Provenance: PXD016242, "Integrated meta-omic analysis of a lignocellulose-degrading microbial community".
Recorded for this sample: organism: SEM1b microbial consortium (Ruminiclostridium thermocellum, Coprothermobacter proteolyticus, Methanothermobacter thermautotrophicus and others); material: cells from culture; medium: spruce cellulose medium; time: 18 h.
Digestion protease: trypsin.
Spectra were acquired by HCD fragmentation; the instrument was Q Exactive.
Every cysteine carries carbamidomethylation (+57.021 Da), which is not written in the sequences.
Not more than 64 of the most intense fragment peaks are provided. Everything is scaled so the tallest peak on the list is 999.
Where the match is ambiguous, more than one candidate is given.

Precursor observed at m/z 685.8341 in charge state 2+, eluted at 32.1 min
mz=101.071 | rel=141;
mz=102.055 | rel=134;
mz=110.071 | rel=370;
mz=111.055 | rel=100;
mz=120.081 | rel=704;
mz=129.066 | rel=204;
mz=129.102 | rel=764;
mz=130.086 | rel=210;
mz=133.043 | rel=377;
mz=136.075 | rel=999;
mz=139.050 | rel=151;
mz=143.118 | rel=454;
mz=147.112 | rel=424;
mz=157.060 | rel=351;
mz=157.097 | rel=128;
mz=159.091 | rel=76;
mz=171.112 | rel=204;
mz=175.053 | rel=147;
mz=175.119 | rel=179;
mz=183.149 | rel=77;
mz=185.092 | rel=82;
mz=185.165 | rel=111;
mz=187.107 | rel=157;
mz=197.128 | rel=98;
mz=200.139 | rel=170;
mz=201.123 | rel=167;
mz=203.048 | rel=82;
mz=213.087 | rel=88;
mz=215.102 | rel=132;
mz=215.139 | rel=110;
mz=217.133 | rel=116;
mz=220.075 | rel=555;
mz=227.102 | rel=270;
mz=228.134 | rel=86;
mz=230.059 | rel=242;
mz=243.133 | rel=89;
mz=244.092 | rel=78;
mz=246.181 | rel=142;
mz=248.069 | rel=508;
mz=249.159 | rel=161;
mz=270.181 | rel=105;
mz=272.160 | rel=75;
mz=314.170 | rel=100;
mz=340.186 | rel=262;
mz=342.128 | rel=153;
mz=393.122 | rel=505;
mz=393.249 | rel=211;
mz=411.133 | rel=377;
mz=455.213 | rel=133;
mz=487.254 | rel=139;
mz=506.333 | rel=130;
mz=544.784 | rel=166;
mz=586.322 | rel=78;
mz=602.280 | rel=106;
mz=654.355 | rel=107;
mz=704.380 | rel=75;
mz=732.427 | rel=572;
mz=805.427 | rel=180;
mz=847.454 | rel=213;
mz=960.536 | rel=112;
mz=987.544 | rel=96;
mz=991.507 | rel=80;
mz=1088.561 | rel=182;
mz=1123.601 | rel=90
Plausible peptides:
1) CSYIDPELFVK (confident, 99%)
Theoretical neutral mass: 1369.6588 Da | Share of listed intensity explained: 62% | Bonds covered: 8 of 10 | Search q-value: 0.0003 | Protein match: Citrate synthase (Cthe_3027, A3DJU4) | Residues: 24-34 | Protein's organism: Acetivibrio thermocellus | Observed mass: 1369.654 Da | Order taken from the database: C1-S2, P6-E7
Identified fragments:
* 147.11 = y1+
* 246.18 = y2+
* 393.25 = y3+
* 506.33 = y4+
* 732.43 = y6+
* 847.45 = y7+
* 960.54 = y8+
* 1123.60 = y9+
* 248.07 = b2+
* 411.13 = b3+
* 129.10 = y1-H2O+
* 130.09 = y1-NH3+
* 230.06 = b2-H2O+
* 393.12 = b3-H2O+
* 133.04 = a1+
* 220.08 = a2+
* 185.09 = DP-CO internal
* 213.09 = DP internal
* 215.14 = EL-CO internal
* 227.10 = PE internal
* 243.13 = EL internal
* 340.19 = PEL internal
* 342.13 = DPE internal
* 455.21 = IDPE internal
* 487.25 = PELF internal
* 586.32 = PELFV internal
* 102.06 = immonium E
* 120.08 = immonium F
* 136.08 = immonium Y